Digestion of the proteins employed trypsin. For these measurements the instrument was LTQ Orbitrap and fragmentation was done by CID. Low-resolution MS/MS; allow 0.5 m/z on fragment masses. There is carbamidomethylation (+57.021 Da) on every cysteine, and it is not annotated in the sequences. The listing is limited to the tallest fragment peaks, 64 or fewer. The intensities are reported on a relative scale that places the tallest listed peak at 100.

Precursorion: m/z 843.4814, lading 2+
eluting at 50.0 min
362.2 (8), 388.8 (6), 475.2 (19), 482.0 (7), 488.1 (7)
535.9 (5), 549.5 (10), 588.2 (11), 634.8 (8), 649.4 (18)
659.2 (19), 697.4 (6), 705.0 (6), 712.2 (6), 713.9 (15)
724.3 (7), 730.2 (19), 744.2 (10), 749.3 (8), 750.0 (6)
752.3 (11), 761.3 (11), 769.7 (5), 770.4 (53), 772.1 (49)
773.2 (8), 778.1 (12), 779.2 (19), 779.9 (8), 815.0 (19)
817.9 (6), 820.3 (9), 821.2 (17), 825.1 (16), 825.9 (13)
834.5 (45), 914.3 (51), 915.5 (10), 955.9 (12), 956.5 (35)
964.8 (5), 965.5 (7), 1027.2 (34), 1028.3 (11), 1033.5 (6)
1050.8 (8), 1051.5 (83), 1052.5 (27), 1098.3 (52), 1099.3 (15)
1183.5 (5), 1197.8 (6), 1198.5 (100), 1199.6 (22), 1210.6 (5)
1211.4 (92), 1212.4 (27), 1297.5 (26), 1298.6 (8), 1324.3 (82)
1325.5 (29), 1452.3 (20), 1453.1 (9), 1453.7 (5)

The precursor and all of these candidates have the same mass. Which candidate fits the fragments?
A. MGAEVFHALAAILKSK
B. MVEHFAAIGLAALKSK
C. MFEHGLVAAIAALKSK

MGAEVFHALAAILKSK, listed as A. b and y ions matched in the spectrum: 25 for A, 9 for B and 9 for C.

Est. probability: 99%
Interpreted peaks: 362.2 [y3], 475.2 [y4], 588.2 [y5], 659.2 [y6], 730.2 [y7], 914.3 [y9], 1051.5 [y10], 1198.5 [y11], 1297.5 [y12], 649.4 [y12^2], 713.9 [y13^2], 749.3 [y14^2], 778.1 [y15^2], 388.8 [b4], 488.1 [b5], 772.1 [b7], 1027.2 [b10], 1098.3 [b11], 1211.4 [b12], 770.4 [b15^2], 712.2 [y7-H2O], 1033.5 [y10-H2O], 825.1 [b8-H2O], 744.2 [a7], 1183.5 [a12], 834.5 [parent-H2O^2], 773.2 [b7+i], 1028.3 [b10+i], 1052.5 [y10+i], 1099.3 [b11+i], 1199.6 [y11+i], 1212.4 [b12+i], 1298.6 [y12+i]